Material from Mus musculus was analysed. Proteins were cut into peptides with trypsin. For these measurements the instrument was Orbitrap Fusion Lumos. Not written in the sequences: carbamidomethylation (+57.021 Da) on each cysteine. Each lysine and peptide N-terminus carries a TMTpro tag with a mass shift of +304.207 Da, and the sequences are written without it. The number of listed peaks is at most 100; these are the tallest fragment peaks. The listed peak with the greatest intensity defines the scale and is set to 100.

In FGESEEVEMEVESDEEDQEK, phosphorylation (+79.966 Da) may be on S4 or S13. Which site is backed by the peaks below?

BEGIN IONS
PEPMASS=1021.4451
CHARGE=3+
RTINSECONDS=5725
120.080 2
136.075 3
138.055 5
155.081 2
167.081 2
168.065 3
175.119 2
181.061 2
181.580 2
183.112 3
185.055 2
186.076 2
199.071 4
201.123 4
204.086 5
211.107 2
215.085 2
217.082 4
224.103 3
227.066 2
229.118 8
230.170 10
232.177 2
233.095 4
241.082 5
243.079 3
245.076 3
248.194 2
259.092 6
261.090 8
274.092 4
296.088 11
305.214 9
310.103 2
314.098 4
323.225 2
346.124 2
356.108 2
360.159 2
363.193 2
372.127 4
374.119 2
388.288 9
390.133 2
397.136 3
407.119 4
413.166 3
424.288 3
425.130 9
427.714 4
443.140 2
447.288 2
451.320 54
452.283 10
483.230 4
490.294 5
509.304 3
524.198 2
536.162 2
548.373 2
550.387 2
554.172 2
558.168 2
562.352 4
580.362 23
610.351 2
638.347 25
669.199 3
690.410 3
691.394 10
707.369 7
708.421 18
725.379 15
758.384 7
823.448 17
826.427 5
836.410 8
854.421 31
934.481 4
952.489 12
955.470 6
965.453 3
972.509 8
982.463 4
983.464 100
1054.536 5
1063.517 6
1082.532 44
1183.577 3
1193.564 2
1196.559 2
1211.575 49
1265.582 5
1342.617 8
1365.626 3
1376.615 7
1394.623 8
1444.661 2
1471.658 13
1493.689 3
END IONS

The peptide is FGESEEVEMEVES[Phospho]DEEDQEK; the site is S13. The evidence from b6 at 983.464, b7 at 1082.532 and b8 at 1211.575 fits S13 and not S4.

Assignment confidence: confident
Ions assigned: y1 +K at 451.320, y2 +E at 580.362, y3 +Q at 708.421, y4 +D at 823.448, y5 +E at 952.489, y7 +DE at 1196.559, b1 +F at 452.283, b2 +G at 509.304, b3 +E at 638.347, b4 +S at 725.379, b5 +E at 854.421, b6 +E at 983.464, b7 +V at 1082.532, b8 +E at 1211.575, b9 +M at 1342.617, b10 +E at 1471.658, y2-H2O at 562.352, y3-H2O at 690.410, y3-NH3 at 691.394, y5-H2O at 934.481, y6-H2O at 1063.517, y8-H3PO4 at 1265.582, y9-H3PO4 at 1394.623, y10-H3PO4 at 1493.689, b4-H2O at 707.369, b5-H2O at 836.410, b6-H2O at 965.453, b8-H2O at 1193.564, a1 at 424.288, a3 at 610.351, a5 at 826.427, a6 at 955.470, a7 at 1054.536, a8 at 1183.577, internal ES-H2O at 199.071, internal EV-CO at 201.123, internal EV-H2O at 211.107, internal ES at 217.082, internal DE-H2O at 227.066, internal EV at 229.118, internal EM-CO at 233.095, internal EE-H2O at 241.082, internal EM-H2O at 243.079, internal DE at 245.076, internal EE at 259.092, internal EM at 261.090, internal ESE at 346.124, internal DEE-H2O at 356.108, internal VEM at 360.159, internal DEE at 374.119, internal EME at 390.133, Imm-F at 120.080, whole tag at 305.214